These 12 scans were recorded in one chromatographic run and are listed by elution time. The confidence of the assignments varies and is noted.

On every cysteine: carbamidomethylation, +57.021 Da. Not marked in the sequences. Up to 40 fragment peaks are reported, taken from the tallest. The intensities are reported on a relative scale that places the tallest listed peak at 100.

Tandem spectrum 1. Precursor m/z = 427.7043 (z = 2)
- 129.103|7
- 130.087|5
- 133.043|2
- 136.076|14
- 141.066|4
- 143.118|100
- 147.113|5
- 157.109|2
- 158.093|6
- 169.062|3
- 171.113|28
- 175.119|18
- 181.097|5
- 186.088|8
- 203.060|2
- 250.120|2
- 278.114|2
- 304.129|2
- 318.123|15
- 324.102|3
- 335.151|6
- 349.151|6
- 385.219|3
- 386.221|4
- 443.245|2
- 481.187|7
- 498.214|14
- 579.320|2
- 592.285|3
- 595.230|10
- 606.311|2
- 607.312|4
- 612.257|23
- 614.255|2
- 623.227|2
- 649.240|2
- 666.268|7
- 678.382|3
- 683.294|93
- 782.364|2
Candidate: AVANYCR at M+1
Certainty: 99%
Modified residues: only the fixed ones | Residues whose order the peaks leave open: none
Identified fragments: {"175.119": "y1", "335.151": "y2", "498.214": "y3", "612.257": "y4", "683.294": "y5", "782.364": "y6", "171.113": "b2", "157.109": "y1-18", "158.093": "y1-17", "318.123": "y2-17", "481.187": "y3-17", "595.230": "y4-17", "666.268": "y5-17", "143.118": "a2", "186.088": "internal-AN", "250.120": "internal-NY-28", "278.114": "internal-NY", "324.102": "internal-YC", "349.151": "internal-ANY", "133.043": "immonium C(cam)", "136.076": "immonium Y"}

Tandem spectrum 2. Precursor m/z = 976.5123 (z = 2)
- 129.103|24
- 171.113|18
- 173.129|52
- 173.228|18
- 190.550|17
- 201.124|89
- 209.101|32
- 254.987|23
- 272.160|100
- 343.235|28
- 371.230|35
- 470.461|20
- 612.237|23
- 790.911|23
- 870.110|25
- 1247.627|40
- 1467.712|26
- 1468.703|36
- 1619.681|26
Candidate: TVAVLGYGSQGHAHAQNLK at M+1
Certainty: 90%
Modified residues: none | Residues whose order the peaks leave open: T1-V2, G6-Y7, G8-K19
Identified fragments: {"1247.627": "y12", "1467.712": "y14", "201.124": "b2", "272.160": "b3", "371.230": "b4", "129.103": "y1-18", "173.129": "a2", "343.235": "a4", "171.113": "internal-VA", "1468.703": "y14 isotope"}

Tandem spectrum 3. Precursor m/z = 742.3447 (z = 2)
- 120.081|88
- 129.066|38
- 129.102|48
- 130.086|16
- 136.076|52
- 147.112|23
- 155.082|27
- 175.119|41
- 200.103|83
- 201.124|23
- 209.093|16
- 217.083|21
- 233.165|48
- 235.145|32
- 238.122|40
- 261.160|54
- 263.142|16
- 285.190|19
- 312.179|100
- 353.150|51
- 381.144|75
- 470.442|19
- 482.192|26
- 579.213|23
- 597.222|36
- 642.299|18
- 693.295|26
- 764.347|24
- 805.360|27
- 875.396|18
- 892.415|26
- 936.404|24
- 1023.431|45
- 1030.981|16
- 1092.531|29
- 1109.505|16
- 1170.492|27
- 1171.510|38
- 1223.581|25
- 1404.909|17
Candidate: GAALFSMYTNDHR at M+1
Certainty: 99%
Modified residues: none | Residues whose order the peaks leave open: G1-A2, T9-D11
Identified fragments: {"175.119": "y1", "312.179": "y2", "642.299": "y5", "805.360": "y6", "936.404": "y7", "1023.431": "y8", "1170.492": "y9", "129.066": "b2", "200.103": "b3", "1171.510": "b11", "233.165": "internal-LF-28", "261.160": "internal-LF", "120.081": "immonium F", "136.076": "immonium Y"}

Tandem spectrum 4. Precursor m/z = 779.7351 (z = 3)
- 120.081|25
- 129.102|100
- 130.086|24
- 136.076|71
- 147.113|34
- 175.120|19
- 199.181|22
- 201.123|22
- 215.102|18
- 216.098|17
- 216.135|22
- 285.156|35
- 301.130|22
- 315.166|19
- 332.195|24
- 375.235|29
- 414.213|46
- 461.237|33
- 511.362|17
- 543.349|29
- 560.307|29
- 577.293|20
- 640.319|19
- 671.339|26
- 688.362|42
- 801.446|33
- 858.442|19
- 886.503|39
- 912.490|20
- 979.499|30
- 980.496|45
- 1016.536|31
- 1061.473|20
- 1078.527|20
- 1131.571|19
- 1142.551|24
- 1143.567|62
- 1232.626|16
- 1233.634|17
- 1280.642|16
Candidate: KLGIVYNTSETN(+0.98)SQIQVENAK
Certainty: 85%
Modified residues: deamidation on N12 | Residues whose order the peaks leave open: K1-V5, Y6-E10, S13-Q14, N19-A20
Identified fragments: {"147.113": "y1", "332.195": "y3", "461.237": "y4", "560.307": "y5", "688.362": "y6", "801.446": "y7", "1016.536": "y9", "1131.571": "y10", "1232.626": "y11", "511.362": "b5", "129.102": "y1-18", "130.086": "y1-17", "201.123": "y2-17", "315.166": "y3-17", "671.339": "y6-17", "912.490": "y8-17", "136.076": "immonium Y", "1233.634": "y11 isotope"}

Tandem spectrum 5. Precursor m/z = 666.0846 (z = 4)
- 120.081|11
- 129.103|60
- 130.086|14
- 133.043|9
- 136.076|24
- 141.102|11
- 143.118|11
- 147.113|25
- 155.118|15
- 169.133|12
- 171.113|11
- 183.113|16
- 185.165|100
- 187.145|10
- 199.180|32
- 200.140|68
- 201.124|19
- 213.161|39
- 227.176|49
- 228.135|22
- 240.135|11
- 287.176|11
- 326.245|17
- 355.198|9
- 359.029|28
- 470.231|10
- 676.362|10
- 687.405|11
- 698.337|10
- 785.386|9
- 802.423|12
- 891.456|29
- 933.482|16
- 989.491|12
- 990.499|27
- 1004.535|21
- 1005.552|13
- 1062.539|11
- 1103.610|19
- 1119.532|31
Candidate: NIESEKDLTPEKDVESEENLTLK at M+1
Certainty: 60%
Identified fragments: {"147.113": "y1", "933.482": "y8", "1062.539": "y9", "228.135": "b2", "129.103": "y1-18", "130.086": "y1-17", "200.140": "a2"}

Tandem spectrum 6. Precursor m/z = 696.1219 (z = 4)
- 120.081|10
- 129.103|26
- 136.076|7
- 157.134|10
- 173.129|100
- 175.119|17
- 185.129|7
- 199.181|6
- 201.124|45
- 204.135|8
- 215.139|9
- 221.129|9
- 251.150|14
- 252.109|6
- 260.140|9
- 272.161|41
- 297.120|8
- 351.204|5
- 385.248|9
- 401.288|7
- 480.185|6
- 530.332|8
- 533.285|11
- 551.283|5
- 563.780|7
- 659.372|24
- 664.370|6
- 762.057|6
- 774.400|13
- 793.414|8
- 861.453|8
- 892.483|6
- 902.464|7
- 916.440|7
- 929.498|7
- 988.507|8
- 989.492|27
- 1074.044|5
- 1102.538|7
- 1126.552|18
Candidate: SLALLHNQGSGHTLIIHSQN(+0.98)EEIIR
Certainty: 99%
Modified residues: deamidation on N20 | Residues whose order the peaks leave open: S1-L2, N7-I16
Identified fragments: {"175.119": "y1", "401.288": "y3", "530.332": "y4", "659.372": "y5", "774.400": "y6", "902.464": "y7", "989.492": "y8", "1126.552": "y9", "563.780": "y9^2+", "1074.044": "y19^2+", "762.057": "y20^3+", "201.124": "b2", "272.161": "b3", "385.248": "b4", "173.129": "a2", "157.134": "internal-LA-28", "185.129": "internal-LA", "215.139": "internal-TL", "251.150": "internal-LH", "252.109": "internal-HN"}

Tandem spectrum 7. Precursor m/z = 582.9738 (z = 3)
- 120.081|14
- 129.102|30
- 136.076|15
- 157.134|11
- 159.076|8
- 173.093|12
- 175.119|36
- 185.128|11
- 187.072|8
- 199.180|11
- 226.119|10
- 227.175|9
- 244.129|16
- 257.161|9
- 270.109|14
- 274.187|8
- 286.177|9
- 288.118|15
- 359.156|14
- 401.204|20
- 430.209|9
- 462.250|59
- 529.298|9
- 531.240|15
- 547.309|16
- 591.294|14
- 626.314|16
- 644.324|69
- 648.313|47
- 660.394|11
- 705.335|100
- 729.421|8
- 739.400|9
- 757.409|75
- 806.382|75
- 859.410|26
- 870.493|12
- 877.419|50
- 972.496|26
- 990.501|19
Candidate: N(+0.98)KDTALILATGGEGMVR
Certainty: 98%
Modified residues: deamidation on N1 | Residues whose order the peaks leave open: N1-K2, T4-A5, G14-M15
Identified fragments: {"175.119": "y1", "274.187": "y2", "462.250": "y4", "591.294": "y5", "648.313": "y6", "705.335": "y7", "806.382": "y8", "877.419": "y9", "990.501": "y10", "244.129": "b2", "359.156": "b3", "531.240": "b5", "644.324": "b6", "757.409": "b7", "870.493": "b8", "257.161": "y2-17", "859.410": "y9-18", "430.209": "y9-18^2+", "972.496": "y10-18", "226.119": "b2-18", "626.314": "b6-18", "739.400": "b7-18", "157.134": "internal-AL-28", "159.076": "internal-TG", "173.093": "internal-TA", "185.128": "internal-AL", "187.072": "internal-GE", "199.180": "internal-LI-28", "227.175": "internal-LI", "270.109": "internal-DTA-18", "286.177": "internal-TAL", "288.118": "internal-DTA", "401.204": "internal-DTAL"}

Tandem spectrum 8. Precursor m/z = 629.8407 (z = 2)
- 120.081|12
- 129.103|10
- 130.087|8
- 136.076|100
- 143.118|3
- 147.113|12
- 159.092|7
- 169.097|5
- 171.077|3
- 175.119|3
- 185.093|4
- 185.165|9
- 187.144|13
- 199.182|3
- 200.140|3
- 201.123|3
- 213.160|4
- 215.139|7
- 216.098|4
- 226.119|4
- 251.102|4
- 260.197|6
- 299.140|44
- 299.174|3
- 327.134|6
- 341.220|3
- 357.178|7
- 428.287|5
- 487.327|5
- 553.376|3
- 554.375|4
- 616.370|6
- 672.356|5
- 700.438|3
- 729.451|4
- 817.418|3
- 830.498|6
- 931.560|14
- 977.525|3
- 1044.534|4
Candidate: YYTTIENLIK at M+1
Certainty: 99%
Modified residues: none | Residues whose order the peaks leave open: N7-L8
Identified fragments: {"147.113": "y1", "260.197": "y2", "487.327": "y4", "616.370": "y5", "729.451": "y6", "830.498": "y7", "931.560": "y8", "327.134": "b2", "129.103": "y1-18", "130.087": "y1-17", "299.140": "a2", "187.144": "internal-TI-28", "215.139": "internal-TI", "341.220": "internal-NLI", "357.178": "internal-IEN", "136.076": "immonium Y"}

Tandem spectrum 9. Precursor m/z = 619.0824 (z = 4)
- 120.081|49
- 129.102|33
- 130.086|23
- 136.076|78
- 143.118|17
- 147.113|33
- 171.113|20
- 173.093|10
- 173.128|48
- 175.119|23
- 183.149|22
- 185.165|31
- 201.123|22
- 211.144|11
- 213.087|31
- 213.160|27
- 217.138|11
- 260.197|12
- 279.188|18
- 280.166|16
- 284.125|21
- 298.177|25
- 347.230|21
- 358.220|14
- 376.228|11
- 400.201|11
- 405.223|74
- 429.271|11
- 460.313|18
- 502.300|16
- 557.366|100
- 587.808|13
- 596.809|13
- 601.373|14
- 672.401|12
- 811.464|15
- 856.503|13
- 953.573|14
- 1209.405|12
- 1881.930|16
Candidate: VIYVHPTSHASYYPDALPLSLK at M+2
Certainty: 90%
Modified residues: none | Residues whose order the peaks leave open: V1-I2, V4-S11, P14-L17
Identified fragments: {"147.113": "y1", "260.197": "y2", "347.230": "y3", "460.313": "y4", "557.366": "y5", "279.188": "y5^2+", "953.573": "y9", "213.160": "b2", "376.228": "b3", "596.809": "b11^2+", "129.102": "y1-18", "130.086": "y1-17", "587.808": "b11-18^2+", "185.165": "a2", "173.128": "internal-LS-28", "183.149": "internal-LP-28", "201.123": "internal-LS", "211.144": "internal-LP", "213.087": "internal-PD", "280.166": "internal-PLS-18", "284.125": "internal-PDA", "298.177": "internal-PLS", "400.201": "internal-YVH", "136.076": "immonium Y"}

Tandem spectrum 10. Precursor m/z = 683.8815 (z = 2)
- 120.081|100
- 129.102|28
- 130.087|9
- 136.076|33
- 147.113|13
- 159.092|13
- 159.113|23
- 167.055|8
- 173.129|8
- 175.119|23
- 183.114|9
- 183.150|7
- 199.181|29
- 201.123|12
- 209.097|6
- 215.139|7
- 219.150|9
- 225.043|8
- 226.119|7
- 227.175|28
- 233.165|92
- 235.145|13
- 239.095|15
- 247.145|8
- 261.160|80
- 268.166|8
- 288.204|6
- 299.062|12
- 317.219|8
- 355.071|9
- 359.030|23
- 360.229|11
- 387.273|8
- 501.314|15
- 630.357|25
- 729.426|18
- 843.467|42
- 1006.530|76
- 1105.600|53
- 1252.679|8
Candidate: IFVYNVENVIR at M+1
Certainty: 99%
Modified residues: none | Residues whose order the peaks leave open: none
Identified fragments: {"175.119": "y1", "288.204": "y2", "387.273": "y3", "501.314": "y4", "630.357": "y5", "729.426": "y6", "843.467": "y7", "1006.530": "y8", "1105.600": "y9", "1252.679": "y10", "261.160": "b2", "360.229": "b3", "233.165": "a2", "219.150": "internal-FV-28", "247.145": "internal-FV", "120.081": "immonium F", "136.076": "immonium Y"}

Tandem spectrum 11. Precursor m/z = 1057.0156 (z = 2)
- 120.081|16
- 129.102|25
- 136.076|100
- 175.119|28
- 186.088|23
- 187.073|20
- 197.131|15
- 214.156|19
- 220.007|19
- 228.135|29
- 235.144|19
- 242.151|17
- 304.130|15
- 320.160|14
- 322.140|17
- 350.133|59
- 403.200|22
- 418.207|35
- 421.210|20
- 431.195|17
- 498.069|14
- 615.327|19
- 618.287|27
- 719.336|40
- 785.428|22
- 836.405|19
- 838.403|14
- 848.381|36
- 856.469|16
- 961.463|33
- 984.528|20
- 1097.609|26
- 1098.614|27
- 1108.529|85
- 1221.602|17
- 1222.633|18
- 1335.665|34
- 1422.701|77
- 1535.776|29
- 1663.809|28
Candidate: EGYVQISNIFLETAENER at M+1
Certainty: 99%
Modified residues: none | Residues whose order the peaks leave open: E1-G2, V4-Q5, A14-E15, N16-E17
Identified fragments: {"175.119": "y1", "418.207": "y3", "618.287": "y5", "719.336": "y6", "848.381": "y7", "961.463": "y8", "1108.529": "y9", "1221.602": "y10", "1335.665": "y11", "1422.701": "y12", "1535.776": "y13", "187.073": "b2", "350.133": "b3", "431.195": "b4-18", "322.140": "a3", "214.156": "internal-QI-28", "228.135": "internal-VQ", "242.151": "internal-QI", "320.160": "internal-GYV", "120.081": "immonium F", "136.076": "immonium Y"}

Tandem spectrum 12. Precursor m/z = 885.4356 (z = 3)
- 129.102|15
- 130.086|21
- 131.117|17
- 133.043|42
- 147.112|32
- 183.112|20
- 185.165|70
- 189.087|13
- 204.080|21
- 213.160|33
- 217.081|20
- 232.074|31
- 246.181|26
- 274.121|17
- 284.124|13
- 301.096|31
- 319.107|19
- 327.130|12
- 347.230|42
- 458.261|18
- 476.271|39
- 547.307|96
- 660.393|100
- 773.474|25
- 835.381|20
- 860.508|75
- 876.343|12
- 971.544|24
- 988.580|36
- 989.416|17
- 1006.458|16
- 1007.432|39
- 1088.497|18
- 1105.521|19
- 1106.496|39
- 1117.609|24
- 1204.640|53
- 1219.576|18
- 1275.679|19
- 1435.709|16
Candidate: VIGSDTFDN(+0.98)GVICASEQSIIAETVK
Certainty: 90%
Modified residues: deamidation on N9 | Residues whose order the peaks leave open: V1-I2, G3-D8, N9-G10, E16-Q17
Identified fragments: {"147.112": "y1", "246.181": "y2", "347.230": "y3", "476.271": "y4", "547.307": "y5", "660.393": "y6", "773.474": "y7", "860.508": "y8", "1117.609": "y10", "1204.640": "y11", "1275.679": "y12", "1435.709": "y13", "213.160": "b2", "835.381": "b8", "1007.432": "b10", "1106.496": "b11", "1219.576": "b12", "129.102": "y1-18", "130.086": "y1-17", "458.261": "y4-18", "971.544": "y9-17", "989.416": "b10-18", "1088.497": "b11-18", "185.165": "a2", "189.087": "internal-DT-28", "204.080": "internal-CA-28", "217.081": "internal-DT", "232.074": "internal-CA", "274.121": "internal-IC", "301.096": "internal-CAS-18", "319.107": "internal-CAS", "133.043": "immonium C(cam)"}

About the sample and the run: Proteolysis: trypsin. Instrument: Q Exactive (fragmentation by HCD).